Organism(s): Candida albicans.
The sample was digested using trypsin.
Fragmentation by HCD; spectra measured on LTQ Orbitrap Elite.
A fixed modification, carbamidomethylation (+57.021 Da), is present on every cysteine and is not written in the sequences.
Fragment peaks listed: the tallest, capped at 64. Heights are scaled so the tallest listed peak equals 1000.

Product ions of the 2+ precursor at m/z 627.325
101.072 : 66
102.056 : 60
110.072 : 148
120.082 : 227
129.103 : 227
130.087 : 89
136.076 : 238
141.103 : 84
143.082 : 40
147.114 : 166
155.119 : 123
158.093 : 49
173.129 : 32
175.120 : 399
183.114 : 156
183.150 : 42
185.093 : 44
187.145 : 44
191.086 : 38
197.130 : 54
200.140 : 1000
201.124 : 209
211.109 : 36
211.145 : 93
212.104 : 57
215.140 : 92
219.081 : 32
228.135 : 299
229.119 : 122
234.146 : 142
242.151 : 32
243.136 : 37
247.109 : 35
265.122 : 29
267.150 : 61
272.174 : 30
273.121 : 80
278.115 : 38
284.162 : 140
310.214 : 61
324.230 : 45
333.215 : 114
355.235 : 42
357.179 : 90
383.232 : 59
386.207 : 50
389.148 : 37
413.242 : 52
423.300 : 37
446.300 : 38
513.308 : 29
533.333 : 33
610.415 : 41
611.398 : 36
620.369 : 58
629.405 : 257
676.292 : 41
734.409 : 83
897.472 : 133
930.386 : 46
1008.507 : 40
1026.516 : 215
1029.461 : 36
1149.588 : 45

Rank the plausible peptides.
#1 NIEYNSSIVSK (prob. 0.99)

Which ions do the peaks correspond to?
200.140 [a2] | 228.135 [b2] | 136.076 [immonium Y] | 129.103 [y1-H2O] | 1026.516 [y9] | 201.124 [int. SI] | 147.114 [y1] | 183.114 [int. SI-H2O] | 234.146 [y2] | 897.472 [y8] | 333.215 [y3] | 215.140 [int. IE-CO] | 357.179 [b3] | 130.087 [y1-NH3] | 734.409 [y7] | 102.056 [immonium E] | 620.369 [y6] | 1008.507 [y9-H2O] | 446.300 [y4] | 278.115 [int. YN] | 243.136 [int. IE] | 211.109 [b2-NH3] | 533.333 [y5] | 173.129 [int. SI-CO]

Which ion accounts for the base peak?
You are looking at a2 at m/z 200.140, which corresponds to the first 2 residues (NI), charge 1+, minus CO.